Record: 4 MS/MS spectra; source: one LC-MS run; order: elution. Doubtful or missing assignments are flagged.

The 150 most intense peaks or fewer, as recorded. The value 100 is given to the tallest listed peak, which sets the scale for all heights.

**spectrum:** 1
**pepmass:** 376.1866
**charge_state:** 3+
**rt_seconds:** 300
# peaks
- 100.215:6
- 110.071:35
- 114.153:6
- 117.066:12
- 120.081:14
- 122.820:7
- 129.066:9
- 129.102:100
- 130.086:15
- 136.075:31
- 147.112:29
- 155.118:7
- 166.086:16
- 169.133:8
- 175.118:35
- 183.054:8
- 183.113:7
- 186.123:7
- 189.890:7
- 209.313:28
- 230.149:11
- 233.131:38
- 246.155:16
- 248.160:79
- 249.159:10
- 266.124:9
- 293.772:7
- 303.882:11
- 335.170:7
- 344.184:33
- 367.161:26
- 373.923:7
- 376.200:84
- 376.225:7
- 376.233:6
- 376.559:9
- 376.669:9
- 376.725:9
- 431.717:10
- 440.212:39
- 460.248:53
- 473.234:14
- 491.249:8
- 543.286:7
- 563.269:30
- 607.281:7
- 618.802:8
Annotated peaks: no ion series assigned
Assignment: no reliable match

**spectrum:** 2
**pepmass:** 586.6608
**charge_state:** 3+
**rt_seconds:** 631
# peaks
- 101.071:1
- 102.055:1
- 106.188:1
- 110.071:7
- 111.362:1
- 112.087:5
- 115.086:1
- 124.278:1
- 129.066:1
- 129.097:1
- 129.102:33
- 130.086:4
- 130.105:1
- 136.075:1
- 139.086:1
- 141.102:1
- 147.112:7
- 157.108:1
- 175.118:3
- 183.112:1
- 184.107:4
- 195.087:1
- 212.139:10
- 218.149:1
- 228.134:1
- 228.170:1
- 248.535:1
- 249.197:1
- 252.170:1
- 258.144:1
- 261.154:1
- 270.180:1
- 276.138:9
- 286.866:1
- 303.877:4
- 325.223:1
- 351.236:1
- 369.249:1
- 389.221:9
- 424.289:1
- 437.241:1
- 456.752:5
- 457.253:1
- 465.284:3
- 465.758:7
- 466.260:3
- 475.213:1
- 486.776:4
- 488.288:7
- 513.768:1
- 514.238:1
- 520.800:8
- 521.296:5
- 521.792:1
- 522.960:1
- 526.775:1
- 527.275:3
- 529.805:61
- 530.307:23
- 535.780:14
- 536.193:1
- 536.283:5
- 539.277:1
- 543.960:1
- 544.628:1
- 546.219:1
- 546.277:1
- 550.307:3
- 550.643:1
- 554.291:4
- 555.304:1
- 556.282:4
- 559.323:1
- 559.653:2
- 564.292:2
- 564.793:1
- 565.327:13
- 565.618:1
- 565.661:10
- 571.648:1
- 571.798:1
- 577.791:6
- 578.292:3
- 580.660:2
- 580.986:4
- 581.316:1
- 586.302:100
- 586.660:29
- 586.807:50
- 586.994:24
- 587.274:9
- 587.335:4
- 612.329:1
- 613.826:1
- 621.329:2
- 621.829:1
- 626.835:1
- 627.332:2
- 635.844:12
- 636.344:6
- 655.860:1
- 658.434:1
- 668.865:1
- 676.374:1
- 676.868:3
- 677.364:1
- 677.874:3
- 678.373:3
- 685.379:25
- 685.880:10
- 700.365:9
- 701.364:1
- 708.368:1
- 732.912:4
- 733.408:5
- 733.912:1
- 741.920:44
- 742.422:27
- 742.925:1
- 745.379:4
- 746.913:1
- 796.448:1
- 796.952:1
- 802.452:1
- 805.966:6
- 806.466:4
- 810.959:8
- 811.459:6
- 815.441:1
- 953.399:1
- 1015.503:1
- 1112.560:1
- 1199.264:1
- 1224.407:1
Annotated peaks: no ion series assigned
Assignment: no confident match

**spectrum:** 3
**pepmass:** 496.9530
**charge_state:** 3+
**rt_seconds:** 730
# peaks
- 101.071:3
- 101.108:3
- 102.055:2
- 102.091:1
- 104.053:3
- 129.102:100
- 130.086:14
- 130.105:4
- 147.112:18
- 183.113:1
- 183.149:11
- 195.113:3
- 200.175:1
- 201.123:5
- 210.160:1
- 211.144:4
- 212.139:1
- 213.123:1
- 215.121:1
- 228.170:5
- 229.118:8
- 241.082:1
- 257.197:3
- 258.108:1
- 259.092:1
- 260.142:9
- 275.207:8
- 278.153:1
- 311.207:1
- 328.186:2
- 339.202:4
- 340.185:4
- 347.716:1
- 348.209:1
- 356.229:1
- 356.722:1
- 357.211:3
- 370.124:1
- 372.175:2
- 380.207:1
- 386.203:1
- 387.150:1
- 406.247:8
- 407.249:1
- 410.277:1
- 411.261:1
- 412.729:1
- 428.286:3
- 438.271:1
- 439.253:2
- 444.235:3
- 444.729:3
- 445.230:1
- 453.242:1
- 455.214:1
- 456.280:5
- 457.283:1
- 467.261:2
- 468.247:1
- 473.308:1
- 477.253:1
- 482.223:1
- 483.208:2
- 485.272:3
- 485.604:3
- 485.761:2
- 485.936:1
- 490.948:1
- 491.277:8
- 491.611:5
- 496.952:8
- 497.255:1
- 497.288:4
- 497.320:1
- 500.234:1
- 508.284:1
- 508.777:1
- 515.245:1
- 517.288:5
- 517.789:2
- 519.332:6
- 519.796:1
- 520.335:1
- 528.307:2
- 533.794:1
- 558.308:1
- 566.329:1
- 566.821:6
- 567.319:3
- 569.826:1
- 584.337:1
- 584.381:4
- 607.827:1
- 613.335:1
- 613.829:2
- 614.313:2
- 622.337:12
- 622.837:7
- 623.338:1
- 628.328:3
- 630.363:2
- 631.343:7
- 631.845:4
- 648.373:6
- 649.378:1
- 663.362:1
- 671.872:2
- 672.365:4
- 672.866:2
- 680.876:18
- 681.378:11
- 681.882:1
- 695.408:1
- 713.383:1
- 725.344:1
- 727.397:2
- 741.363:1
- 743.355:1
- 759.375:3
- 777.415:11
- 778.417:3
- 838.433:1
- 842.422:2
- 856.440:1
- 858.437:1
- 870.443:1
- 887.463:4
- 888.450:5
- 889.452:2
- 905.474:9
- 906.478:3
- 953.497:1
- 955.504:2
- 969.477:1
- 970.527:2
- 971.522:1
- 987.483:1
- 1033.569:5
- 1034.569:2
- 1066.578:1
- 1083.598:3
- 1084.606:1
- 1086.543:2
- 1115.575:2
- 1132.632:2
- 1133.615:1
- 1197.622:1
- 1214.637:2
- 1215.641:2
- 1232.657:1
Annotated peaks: no ion series assigned
Assignment: no reliable match

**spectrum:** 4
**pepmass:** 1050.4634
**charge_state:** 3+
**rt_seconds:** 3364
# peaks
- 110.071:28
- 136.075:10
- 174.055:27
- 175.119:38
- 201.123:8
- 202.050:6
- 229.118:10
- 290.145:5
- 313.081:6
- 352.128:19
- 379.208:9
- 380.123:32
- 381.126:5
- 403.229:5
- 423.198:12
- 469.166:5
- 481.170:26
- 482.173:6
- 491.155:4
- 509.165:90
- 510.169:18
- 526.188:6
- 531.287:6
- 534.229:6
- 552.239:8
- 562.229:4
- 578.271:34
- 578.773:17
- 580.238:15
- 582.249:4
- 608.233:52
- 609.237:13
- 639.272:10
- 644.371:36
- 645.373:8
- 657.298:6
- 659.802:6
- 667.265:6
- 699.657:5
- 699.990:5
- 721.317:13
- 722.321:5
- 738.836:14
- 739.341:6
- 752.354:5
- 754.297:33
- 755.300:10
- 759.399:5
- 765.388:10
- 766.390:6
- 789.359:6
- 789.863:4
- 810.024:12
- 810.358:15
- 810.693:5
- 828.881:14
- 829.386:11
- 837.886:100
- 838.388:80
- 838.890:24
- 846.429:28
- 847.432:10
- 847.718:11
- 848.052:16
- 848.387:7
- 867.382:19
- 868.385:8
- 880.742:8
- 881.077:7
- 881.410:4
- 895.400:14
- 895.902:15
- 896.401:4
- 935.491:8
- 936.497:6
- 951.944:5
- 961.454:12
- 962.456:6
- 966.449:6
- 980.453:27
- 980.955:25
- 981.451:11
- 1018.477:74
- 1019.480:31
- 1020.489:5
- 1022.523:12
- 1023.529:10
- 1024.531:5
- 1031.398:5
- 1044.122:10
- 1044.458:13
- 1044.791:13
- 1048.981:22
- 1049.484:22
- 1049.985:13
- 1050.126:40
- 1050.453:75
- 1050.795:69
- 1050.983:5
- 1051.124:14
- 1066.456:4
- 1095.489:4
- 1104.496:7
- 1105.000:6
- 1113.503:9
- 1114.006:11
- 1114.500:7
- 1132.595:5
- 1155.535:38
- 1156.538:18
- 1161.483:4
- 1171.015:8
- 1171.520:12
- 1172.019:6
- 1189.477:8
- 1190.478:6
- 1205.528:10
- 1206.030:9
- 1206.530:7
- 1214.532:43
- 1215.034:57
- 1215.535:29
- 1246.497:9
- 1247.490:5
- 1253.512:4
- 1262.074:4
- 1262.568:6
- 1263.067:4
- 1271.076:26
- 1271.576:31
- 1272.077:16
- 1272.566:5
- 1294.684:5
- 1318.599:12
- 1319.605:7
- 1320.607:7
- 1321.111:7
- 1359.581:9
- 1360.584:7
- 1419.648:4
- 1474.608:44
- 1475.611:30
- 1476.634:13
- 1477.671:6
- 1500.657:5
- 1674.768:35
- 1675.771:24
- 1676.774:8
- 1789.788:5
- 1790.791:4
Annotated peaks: no ion series assigned
Assignment: unknown

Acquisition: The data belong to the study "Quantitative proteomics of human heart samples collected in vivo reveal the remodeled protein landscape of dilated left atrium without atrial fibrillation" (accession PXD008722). The biological source of the sample is Homo sapiens. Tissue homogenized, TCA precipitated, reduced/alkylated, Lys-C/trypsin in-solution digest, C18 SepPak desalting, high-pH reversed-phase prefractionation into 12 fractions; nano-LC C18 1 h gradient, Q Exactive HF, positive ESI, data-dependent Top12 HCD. Experimental condition: material: right atrium biopsy; clinical group: mitral valve regurgitation; fraction: 12. enzyme=trypsin. Note that fragmentation was by HCD.